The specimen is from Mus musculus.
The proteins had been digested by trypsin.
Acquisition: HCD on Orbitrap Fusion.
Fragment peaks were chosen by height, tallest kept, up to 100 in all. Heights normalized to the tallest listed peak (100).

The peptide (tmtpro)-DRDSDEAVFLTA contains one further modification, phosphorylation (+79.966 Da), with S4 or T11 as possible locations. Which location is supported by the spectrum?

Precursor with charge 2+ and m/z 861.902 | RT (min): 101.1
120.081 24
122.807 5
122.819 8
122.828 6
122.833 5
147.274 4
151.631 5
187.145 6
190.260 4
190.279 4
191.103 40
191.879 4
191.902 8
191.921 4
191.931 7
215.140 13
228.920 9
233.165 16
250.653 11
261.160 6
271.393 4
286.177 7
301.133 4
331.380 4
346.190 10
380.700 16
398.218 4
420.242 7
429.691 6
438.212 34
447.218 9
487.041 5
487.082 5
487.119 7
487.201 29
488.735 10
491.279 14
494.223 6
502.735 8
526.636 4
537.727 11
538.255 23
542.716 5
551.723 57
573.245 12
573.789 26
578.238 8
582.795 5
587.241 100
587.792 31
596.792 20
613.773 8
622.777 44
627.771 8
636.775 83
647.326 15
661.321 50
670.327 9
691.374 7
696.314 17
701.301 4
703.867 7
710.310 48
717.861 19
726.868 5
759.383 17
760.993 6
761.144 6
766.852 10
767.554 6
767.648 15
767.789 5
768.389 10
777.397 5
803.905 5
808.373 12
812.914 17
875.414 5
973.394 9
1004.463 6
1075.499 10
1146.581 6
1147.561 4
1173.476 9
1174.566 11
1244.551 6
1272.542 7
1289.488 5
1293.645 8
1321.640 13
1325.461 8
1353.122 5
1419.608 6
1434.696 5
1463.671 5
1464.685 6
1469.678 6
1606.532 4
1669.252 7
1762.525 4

Checked against b6^2+ at 551.723, b7^2+ at 587.241 and b8^2+ at 636.775: S4 fits, no fit for T11. Answer: S4 ((tmtpro)-DRDS(ph)DEAVFLTA).

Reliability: near certain
Explained peaks:
191.103	y2 +TA
420.242	b1 +(tmtpro)-D
691.374	b3 +RD
973.394	b5 +S(ph)D
551.723	b6^2+ +E
1173.476	b7 +A
587.241	b7^2+
1272.542	b8 +V
636.775	b8^2+
1419.608	b9 +F
710.310	b9^2+
766.852	b10^2+ +L
286.177	y3-H2O
875.414	b5-H3PO4
1004.463	b6-H3PO4
502.735	b6-H3PO4^2+
542.716	b6-H2O^2+
1075.499	b7-H3PO4
538.255	b7-H3PO4^2+
578.238	b7-H2O^2+
1174.566	b8-H3PO4
587.792	b8-H3PO4^2+
627.771	b8-H2O^2+
1321.640	b9-H3PO4
661.321	b9-H3PO4^2+
701.301	b9-H2O^2+
717.861	b10-H3PO4^2+
768.389	b11-H3PO4^2+
808.373	b11-H2O^2+
1244.551	a8
812.914	prec-H3PO4^2+
187.145	int(LT-CO)
215.140	int(LT)
233.165	int(FL-CO)
261.160	int(FL)
120.081	immonium F